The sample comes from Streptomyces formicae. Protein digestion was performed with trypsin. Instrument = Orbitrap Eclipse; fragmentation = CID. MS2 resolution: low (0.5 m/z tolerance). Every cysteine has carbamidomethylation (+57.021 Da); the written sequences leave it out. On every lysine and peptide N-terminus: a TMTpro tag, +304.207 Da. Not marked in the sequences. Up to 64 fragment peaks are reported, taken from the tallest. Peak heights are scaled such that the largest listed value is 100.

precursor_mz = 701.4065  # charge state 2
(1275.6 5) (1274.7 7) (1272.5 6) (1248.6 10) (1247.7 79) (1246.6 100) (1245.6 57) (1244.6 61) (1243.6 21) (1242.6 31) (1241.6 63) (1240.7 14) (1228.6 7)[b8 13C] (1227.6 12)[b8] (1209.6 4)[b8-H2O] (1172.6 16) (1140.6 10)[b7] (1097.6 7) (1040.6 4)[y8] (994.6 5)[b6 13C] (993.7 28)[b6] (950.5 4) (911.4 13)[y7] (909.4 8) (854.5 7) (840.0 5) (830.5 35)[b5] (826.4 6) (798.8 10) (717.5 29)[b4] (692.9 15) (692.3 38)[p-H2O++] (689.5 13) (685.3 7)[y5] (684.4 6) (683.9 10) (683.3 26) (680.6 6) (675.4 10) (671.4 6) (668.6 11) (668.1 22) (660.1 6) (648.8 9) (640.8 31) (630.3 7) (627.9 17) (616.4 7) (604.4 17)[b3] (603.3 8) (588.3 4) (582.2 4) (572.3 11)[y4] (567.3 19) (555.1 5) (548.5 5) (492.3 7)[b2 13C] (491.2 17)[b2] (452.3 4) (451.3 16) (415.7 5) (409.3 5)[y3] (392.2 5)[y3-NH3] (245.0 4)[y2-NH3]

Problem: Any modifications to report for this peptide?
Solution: Negative.

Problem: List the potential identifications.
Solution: GEILLYFSR
Reliability: very strong

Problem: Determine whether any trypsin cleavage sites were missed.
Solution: Zero missed sites.

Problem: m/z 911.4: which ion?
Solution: m/z 911.4 is due to y7, that is, the last 7 residues (ILLYFSR), charge 1+.

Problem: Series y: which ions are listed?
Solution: y3, y4, y5, y7 and y8.

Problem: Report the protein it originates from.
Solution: Putative cytochrome P450 hydroxylase (KY5_0913, A0A291Q2F7), residues 198 to 206.